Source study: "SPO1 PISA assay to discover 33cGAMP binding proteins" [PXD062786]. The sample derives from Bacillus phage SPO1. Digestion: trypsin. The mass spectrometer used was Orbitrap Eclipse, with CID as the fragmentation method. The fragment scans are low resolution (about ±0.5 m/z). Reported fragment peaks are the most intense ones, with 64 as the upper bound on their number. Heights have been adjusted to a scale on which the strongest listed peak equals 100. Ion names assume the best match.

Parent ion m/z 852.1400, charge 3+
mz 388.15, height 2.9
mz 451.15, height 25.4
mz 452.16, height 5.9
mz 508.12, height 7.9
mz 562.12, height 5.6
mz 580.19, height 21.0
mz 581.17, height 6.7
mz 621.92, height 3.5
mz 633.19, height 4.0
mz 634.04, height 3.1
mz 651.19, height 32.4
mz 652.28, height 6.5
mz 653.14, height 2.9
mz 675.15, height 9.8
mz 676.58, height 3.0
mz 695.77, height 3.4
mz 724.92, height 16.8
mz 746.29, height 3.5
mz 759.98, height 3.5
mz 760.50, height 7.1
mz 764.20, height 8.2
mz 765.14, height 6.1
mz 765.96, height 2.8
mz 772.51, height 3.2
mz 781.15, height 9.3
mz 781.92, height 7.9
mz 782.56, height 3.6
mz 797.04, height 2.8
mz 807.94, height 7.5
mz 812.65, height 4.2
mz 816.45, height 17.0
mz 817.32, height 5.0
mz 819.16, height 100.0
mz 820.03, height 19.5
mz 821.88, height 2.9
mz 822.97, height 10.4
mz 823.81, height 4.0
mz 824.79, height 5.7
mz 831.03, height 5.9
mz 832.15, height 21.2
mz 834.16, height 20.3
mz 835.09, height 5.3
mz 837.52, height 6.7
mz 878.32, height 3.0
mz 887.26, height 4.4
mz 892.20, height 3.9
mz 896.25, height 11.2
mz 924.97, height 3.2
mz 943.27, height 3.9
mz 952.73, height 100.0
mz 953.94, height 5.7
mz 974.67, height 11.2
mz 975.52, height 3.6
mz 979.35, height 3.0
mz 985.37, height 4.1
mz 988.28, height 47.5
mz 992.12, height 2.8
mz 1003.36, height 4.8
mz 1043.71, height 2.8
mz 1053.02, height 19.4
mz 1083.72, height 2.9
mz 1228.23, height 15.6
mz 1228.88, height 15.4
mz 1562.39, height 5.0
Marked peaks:
y1	451.15
y3	651.19
y4	764.20
b5	878.32
b9++	675.15
b11++	781.15
b12++	832.15
b13++	896.25
b14++	952.73
b16++	1053.02
y3-H2O	633.19
y4-H2O	746.29
b12-H2O++	822.97
y2 or b2	580.19
y10++ or b10++	724.92
y15++ or b15++	988.28
y3 isotope	652.28
Hits:
1. (tmtpro)-M(ox)QGQLLDNEVLTQIAEK(tmtpro)	secure
Mods: a TMTpro tag on the N-terminus, oxidation on M1 and a TMTpro tag on K17
Chemical formula: C98[13C]14H190N24[15N]4O36S
Calculated monoisotopic mass: 2553.3969 Da
Error: +0.5 ppm
Specificity: one end was not made by the enzyme
Residues whose order the peaks leave open: M1-L5, L6-E9, V10-L11, A15-E16